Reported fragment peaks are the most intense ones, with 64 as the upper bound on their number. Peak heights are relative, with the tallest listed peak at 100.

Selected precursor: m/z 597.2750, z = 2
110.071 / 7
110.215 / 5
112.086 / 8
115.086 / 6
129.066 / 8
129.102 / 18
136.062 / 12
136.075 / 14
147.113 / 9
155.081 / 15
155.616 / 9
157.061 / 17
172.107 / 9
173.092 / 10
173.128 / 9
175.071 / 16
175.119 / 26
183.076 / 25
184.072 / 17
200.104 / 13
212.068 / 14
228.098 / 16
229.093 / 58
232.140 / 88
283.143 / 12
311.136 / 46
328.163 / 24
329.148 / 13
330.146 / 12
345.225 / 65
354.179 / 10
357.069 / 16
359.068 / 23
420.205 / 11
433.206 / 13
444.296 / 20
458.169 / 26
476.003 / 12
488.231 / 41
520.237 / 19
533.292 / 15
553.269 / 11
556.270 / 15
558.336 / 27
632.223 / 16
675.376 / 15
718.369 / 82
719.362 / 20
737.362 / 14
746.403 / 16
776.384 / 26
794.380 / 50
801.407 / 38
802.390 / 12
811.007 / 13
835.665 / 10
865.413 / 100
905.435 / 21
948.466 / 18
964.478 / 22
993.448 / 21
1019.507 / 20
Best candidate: EAQM(ox)C(cam)NVLGR
Confidence: 0.99
Other candidates: none close
Chemical formula: C46H80N16O17S2 | Monoisotopic mass: 1192.5329 Da | Explained intensity: 46% | Bond coverage: 8 of 9
Peak labels: 175.12 is y1, 232.14 is y2, 345.23 is y3, 444.30 is y4, 558.34 is y5, 718.37 is y6, 865.41 is y7, 433.21 is y7²⁺, 993.45 is y8, 329.15 is b3, 801.41 is y7-CH4SO, 183.08 is b2-H2O, 311.14 is b3-H2O, 458.17 is b4-H2O, 173.09 is a2, 172.11 is internal AQ-CO, 200.10 is internal AQ, 112.09 is immonium R-NH3

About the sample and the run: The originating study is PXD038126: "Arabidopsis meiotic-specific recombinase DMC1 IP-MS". The analysed material came from Arabidopsis thaliana. Conditions of this sample: treatment: anti-FLAG immunoprecipitation. The digesting enzyme was trypsin. Fragment spectra were generated by HCD and measured on Orbitrap Fusion Lumos.